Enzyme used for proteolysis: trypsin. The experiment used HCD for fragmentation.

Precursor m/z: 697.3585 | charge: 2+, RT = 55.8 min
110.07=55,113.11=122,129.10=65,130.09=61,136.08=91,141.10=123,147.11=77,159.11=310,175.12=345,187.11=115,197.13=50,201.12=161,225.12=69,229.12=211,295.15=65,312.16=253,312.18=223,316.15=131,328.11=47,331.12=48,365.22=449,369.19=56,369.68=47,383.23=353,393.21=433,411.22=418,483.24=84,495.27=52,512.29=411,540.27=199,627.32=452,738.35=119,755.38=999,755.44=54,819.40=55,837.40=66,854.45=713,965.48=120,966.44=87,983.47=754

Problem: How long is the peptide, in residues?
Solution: Residues: 12.

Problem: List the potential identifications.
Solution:
1. [-17.0265]-QLSVEVQDSIHR, confident, 99%

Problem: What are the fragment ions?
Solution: 755.38 = y6 | 854.45 = y7 | 627.32 = y5 | 393.21 = b4-H2O | 411.22 = b4 | 512.29 = y4 | 383.23 = a4 | 175.12 = y1 | 159.11 = int. SV-CO | 312.16 = b3 | 312.18 = y2 | 229.12 = int. VE | 540.27 = b5 | 201.12 = int. LS | 316.15 = int. SVE | 965.48 = y8-H2O | 738.35 = y6-NH3 | 187.11 = int. SV | 483.24 = y8-H2O++ | 225.12 = b2 | 295.15 = y2-NH3 | 369.19 = y6-H2O++ | 110.07 = imm. H | 495.27 = y4-NH3 | 197.13 = a2 | 331.12 = int. QDS | 369.68 = y6-NH3++

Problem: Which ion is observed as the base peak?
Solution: For m/z 755.38, the assignment is y6: the last 6 residues (QDSIHR), charge 1+.